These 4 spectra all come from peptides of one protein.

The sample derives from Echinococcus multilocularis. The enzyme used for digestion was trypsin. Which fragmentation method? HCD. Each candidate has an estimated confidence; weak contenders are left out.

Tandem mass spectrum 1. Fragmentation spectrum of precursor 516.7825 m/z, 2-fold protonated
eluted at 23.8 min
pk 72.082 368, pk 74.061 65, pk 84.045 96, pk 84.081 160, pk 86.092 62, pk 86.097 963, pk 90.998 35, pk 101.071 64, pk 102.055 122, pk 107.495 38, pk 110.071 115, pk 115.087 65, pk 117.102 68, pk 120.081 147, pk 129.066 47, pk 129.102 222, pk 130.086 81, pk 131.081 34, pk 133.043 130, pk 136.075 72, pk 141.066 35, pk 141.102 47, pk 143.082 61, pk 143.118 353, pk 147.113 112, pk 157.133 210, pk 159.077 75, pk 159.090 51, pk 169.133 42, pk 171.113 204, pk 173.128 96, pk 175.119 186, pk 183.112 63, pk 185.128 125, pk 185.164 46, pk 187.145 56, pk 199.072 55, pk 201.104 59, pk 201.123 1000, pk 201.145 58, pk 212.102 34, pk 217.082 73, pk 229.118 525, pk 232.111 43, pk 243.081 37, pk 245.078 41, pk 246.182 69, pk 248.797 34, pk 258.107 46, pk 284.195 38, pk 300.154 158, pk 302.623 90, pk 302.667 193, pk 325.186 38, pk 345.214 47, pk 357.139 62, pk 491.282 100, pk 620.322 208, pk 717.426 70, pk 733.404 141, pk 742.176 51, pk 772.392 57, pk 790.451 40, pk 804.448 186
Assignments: 147.113 is y1 +K | 246.182 is y2 +V | 491.282 is y5 +SSA | 620.322 is y6 +E | 733.404 is y7 +I | 804.448 is y8 +A | 229.118 is b2 +DL | 300.154 is b3 +A | 129.102 is y1-18 | 130.086 is y1-17 | 201.123 is a2 | 131.081 is SA-28 internal | 141.066 is SA-18 internal | 143.118 is AV-28 internal | 157.133 is LA-28 internal | 159.077 is SA internal | 171.113 is AV internal | 185.128 is LA internal | 199.072 is ES-18 internal | 217.082 is ES internal | 72.082 is V immonium | 84.045 is E-18 immonium | 84.081 is K-17 immonium | 86.097 is L/I immonium | 102.055 is E immonium
Potential peptides:
- DLAIESSAVK [99%]

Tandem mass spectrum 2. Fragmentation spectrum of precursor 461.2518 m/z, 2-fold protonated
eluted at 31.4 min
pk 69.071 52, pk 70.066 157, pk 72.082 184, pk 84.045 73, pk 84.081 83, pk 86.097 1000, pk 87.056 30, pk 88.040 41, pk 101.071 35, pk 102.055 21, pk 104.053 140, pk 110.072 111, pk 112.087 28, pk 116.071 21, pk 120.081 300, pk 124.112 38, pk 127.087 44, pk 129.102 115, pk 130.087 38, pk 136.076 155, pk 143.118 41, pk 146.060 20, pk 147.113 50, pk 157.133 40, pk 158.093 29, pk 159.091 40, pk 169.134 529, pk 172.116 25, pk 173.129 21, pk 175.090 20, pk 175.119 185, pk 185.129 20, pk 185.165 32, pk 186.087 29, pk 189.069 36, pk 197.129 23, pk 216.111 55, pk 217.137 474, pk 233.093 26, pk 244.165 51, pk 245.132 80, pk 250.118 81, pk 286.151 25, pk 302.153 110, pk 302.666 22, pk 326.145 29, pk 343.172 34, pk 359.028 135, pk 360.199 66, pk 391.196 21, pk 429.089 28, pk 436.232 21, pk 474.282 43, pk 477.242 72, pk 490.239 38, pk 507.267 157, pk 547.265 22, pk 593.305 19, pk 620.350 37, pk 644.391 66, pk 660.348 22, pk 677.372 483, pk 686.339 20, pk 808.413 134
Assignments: 175.119 is y1 +R | 360.199 is y3 +GQ | 507.267 is y4 +F | 620.350 is y5 +L | 677.372 is y6 +G | 808.413 is y7 +M | 245.132 is b2 +IM | 302.153 is b3 +G | 158.093 is y1-17 | 286.151 is y2-17 | 343.172 is y3-17 | 490.239 is y4-17 | 660.348 is y6-17 | 217.137 is a2 | 186.087 is GQ internal | 189.069 is MG internal | 84.045 is Q-17 immonium | 86.097 is L/I immonium | 101.071 is Q immonium | 104.053 is M immonium | 112.087 is R-17 immonium | 120.081 is F immonium
Potential peptides:
- IMGLFGQR [99%]

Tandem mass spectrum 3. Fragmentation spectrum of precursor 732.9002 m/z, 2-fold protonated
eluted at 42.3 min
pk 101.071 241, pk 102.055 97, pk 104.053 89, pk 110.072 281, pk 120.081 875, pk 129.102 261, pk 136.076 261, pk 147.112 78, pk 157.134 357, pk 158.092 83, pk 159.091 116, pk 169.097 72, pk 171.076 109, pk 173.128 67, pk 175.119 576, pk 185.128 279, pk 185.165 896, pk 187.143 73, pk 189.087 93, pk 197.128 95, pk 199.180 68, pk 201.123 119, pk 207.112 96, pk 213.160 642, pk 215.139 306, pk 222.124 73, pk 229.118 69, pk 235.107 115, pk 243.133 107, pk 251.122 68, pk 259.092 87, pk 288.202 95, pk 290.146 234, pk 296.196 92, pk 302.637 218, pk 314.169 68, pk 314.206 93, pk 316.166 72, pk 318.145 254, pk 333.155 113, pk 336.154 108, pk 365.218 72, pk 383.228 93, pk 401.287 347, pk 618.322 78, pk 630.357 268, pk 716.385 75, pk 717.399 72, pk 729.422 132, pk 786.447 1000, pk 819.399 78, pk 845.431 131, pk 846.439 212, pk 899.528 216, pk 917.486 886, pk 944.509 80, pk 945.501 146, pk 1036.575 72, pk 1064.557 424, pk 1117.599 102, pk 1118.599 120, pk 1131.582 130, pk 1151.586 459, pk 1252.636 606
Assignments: 175.119 is y1 +R | 288.202 is y2 +L | 401.287 is y3 +L | 630.357 is y5 +ND | 729.422 is y6 +V | 365.218 is y6(2+) | 786.447 is y7 +G | 917.486 is y8 +M | 1064.557 is y9 +F | 1151.586 is y10 +S | 1252.636 is y11 +T | 213.160 is b2 +VL | 314.206 is b3 +T | 158.092 is y1-17 | 296.196 is b3-18 | 383.228 is b4-18 | 185.165 is a2 | 171.076 is TS-18 internal | 187.143 is LT-28 internal | 189.087 is TS internal | 197.128 is LT-18 internal | 201.123 is DL-28 internal | 207.112 is SF-28 internal | 215.139 is LT internal | 229.118 is DL internal | 235.107 is SF internal | 318.145 is TSF-18 internal | 336.154 is TSF internal | 104.053 is M immonium | 120.081 is F immonium
Potential peptides:
- VLTSFMGVNDLLR [99%]

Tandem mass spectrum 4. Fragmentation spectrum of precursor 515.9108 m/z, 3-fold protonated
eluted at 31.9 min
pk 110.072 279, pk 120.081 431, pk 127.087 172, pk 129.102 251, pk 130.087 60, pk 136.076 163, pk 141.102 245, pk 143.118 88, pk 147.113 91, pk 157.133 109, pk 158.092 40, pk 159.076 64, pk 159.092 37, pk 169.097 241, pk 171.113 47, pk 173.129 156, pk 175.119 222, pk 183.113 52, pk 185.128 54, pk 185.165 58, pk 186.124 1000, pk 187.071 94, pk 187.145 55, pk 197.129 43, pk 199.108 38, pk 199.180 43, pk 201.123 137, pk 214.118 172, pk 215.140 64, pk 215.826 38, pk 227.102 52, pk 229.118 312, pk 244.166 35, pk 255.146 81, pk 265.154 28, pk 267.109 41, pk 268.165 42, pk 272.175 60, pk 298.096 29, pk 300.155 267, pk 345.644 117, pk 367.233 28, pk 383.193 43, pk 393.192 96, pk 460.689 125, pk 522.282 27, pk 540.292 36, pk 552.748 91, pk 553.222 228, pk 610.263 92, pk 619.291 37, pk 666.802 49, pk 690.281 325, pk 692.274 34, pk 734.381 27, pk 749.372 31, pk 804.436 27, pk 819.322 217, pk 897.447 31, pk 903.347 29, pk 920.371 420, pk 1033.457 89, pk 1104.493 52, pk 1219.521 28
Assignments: 175.119 is y1 +R | 393.192 is y3 +SM | 553.222 is y4 +C[Carbamidomethyl] | 690.281 is y5 +H | 345.644 is y5(2+) | 819.322 is y6 +E | 920.371 is y7 +T | 460.689 is y7(2+) | 1033.457 is y8 +L | 1104.493 is y9 +A | 552.748 is y9(2+) | 1219.521 is y10 +D | 610.263 is y10(2+) | 666.802 is y11(2+) +L | 214.118 is b2 +NV | 158.092 is y1-17 | 903.347 is y7-17 | 186.124 is a2 | 157.133 is AL-28 internal | 159.076 is DA-28 internal | 185.128 is AL internal | 187.071 is DA internal | 187.145 is LT-28 internal | 197.129 is LT-18 internal | 201.123 is LD-28 internal | 215.140 is LT internal | 229.118 is LD internal | 267.109 is EH internal | 298.096 is HC[Carbamidomethyl] internal | 300.155 is LDA internal | 110.072 is H immonium
Potential peptides:
- NVLDALTEHC[Carbamidomethyl]SMR [99%]

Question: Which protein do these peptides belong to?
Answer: Acyl-CoA dehydrogenase family member 9, mitochondrial (EmuJ_000315200, A0A068Y0C9).

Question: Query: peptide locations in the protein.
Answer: IMGLFGQR (134-141), NVLDALTEHCSMR (349-361), DLAIESSAVK (406-415), VLTSFMGVNDLLR (453-465).

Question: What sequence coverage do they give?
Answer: The covered part amounts to 44 of 669 residues (7%).